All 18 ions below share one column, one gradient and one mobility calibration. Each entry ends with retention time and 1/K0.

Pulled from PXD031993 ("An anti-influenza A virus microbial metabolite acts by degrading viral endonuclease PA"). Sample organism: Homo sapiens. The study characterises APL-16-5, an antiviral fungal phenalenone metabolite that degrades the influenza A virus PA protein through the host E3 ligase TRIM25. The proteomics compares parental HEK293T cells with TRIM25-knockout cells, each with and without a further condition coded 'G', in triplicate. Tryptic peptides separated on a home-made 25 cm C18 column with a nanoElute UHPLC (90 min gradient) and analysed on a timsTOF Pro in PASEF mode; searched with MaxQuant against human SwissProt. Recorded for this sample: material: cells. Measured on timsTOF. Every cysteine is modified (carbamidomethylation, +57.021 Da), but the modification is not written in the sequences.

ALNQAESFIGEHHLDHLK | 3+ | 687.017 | 37.6 min | 0.959
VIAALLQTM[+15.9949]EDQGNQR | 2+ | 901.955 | 41.8 min | 1.153
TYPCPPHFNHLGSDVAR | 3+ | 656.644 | 31.4 min | 0.859
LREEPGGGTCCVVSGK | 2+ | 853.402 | 12.2 min | 1.062
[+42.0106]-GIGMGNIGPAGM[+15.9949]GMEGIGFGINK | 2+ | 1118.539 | 58.6 min | 1.244
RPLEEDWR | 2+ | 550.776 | 18.2 min | 0.885
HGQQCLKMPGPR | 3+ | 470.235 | 13.4 min | 0.759
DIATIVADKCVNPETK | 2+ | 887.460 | 38.9 min | 1.173
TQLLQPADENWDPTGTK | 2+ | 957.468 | 48.4 min | 1.156
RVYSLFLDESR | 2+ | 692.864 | 43.3 min | 1.000
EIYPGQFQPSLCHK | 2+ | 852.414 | 38.8 min | 1.071
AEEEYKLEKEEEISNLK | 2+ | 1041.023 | 27.5 min | 1.216
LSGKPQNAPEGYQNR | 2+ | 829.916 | 8.2 min | 1.072
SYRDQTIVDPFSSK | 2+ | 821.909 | 39.2 min | 1.074
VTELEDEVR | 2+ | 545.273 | 21.5 min | 0.900
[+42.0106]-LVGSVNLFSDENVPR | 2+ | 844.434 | 36.0 min | 1.099
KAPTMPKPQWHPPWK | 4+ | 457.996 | 34.7 min | 0.817
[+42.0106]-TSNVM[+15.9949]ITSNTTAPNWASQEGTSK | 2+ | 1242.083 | 52.6 min | 1.305